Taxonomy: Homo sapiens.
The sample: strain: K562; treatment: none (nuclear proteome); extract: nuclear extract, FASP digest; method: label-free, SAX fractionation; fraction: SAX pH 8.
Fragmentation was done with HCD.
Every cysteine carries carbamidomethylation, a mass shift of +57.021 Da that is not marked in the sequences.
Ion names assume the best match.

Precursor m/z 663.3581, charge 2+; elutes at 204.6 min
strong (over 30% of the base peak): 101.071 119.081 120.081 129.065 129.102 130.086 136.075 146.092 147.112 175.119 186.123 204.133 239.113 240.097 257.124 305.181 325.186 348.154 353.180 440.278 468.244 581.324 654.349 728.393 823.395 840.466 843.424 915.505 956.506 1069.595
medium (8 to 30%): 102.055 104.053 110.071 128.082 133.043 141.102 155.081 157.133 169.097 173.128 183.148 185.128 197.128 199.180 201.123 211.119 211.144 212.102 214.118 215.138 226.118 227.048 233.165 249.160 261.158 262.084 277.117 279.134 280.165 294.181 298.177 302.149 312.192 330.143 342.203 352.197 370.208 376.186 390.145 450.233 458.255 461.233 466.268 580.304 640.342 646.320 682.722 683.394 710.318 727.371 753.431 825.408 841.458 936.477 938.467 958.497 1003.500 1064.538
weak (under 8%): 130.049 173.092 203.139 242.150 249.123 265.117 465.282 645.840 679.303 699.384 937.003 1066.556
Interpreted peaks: 147.112 -> y1+ | 204.133 -> y2+ | 305.181 -> y3+ | 468.244 -> y4+ | 581.324 -> y5+ | 728.393 -> y6+ | 843.424 -> y7+ | 956.506 -> y8+ | 1069.595 -> y9+ | 257.124 -> b2+ | 370.208 -> b3+ | 129.102 -> y1-H2O+ | 130.086 -> y1-NH3+ | 186.123 -> y2-H2O+ | 450.233 -> y4-H2O+ | 825.408 -> y7-H2O+ | 239.113 -> b2-H2O+ | 240.097 -> b2-NH3+ | 352.197 -> b3-H2O+ | 353.180 -> b3-NH3+ | 465.282 -> b4-H2O+ | 466.268 -> b4-NH3+ | 580.304 -> b5-H2O+ | 727.371 -> b6-H2O+ | 840.466 -> b7-H2O+ | 101.071 -> a1+ | 654.349 -> p-H2O++ | 233.165 -> internal FI-CO | 242.150 -> internal QI | 261.158 -> internal FI | 265.117 -> internal YT | 342.203 -> internal ILD | 376.186 -> internal LDF | 120.081 -> imm(F) | 136.075 -> imm(Y)
Suggested sequence: QQILDFIYTGK (0.99)
Precursor mass error: -0.8 ppm; Share of listed intensity explained: 57%; Bonds covered: 9 of 10; Source protein: Hypermethylated in cancer 2 protein (HIC2, Q96JB3); Order not shown by the fragments: none